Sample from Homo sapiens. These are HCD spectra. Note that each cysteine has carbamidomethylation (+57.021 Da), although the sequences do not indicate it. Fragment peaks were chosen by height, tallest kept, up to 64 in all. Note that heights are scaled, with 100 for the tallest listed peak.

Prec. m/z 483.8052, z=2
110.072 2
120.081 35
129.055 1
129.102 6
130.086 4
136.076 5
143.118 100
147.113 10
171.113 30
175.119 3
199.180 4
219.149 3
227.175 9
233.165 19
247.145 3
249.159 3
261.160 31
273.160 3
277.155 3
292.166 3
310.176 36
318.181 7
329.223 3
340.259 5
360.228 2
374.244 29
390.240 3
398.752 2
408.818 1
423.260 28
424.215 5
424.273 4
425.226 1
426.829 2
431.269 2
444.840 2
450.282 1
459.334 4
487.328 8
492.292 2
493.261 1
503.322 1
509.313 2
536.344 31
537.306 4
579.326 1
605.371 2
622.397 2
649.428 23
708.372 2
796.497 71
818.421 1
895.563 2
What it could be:
1. AVFLILYK [99%]
Modifications: none; Molecular formula: C50H79N9O10; Calculated mass: 965.5950 Da; Share of listed intensity explained: 91%; Protein: Eukaryotic translation initiation factor 3 subunit L (EIF3L, Q9Y262); Residues: 126-133; Taxon: Homo sapiens; Measured neutral mass: 965.596 Da; Order taken from the database: none
Peak identities:
- immonium F, 120.081
- y(1)-H2O, 129.102
- y(1)-NH3, 130.086
- immonium Y, 136.076
- a(2), 143.118
- y(1), 147.113
- b(2), 171.113
- int LI-CO, 199.180
- int VF-CO, 219.149
- int LI, 227.175
- int FL-CO, 233.165
- int VF, 247.145
- int LY-CO, 249.159
- int FL, 261.160
- int LY, 277.155
- y(2)-H2O, 292.166
- y(2), 310.176
- b(3), 318.181
- int LIL, 340.259
- int VFL, 360.228
- int FLI, 374.244
- y(6)-NH3++, 390.240
- y(6)++, 398.752
- y(3), 423.260
- b(4), 431.269
- int FLIL, 487.328
- int LILY, 503.322
- y(4), 536.344
- y(5), 649.428
- y(6), 796.497
- y(7), 895.563